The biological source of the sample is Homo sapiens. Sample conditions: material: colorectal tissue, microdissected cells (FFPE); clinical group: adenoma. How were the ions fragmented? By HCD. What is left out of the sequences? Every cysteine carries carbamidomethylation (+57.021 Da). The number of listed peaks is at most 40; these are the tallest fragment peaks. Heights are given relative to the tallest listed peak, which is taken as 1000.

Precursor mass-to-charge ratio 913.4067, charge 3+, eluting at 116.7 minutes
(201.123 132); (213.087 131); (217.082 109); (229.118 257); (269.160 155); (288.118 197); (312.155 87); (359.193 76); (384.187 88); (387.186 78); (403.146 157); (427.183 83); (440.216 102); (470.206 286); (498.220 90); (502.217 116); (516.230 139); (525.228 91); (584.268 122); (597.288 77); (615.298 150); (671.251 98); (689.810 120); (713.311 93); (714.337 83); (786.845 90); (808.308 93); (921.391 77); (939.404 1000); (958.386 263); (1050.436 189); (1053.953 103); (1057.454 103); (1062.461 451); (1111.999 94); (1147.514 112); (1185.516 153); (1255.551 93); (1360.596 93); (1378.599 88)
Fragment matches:
269.160: y2
384.187: y3
584.268: y5
713.311: y6
939.404: y8
470.206: y8(2+)
689.810: y12(2+)
1062.461: y18(2+)
1111.999: y19(2+)
1147.514: y20(2+)
1255.551: y22(2+)
229.118: b2
516.230: b5
615.298: b6
1360.596: b12
786.845: b14(2+)
921.391: y8-H2O
1050.436: y9-NH3
525.228: y9-H2O(2+)
1053.953: y18-NH3(2+)
427.183: b4-H2O
498.220: b5-H2O
597.288: b6-H2O
201.123: a2
213.087: int(PD)
217.082: int(SE)
288.118: int(SEA)
312.155: int(PDV)
387.186: int(SEAV)
403.146: int(DSEA)
440.216: int(PDVQ)
671.251: int(PEEAED)
Best candidate: LDSEAVPRATCCPDVQPEEAEDHL
Confidence: good, 90%
Alternative assignments: n/a
Mods: only the fixed ones
Precursor error: +0.8 ppm
Stretches of unproven order: L1-D2, S3-E4, P7-C12, P13-D14, V15-Q16, P17-E18, A20-E21, H23-L24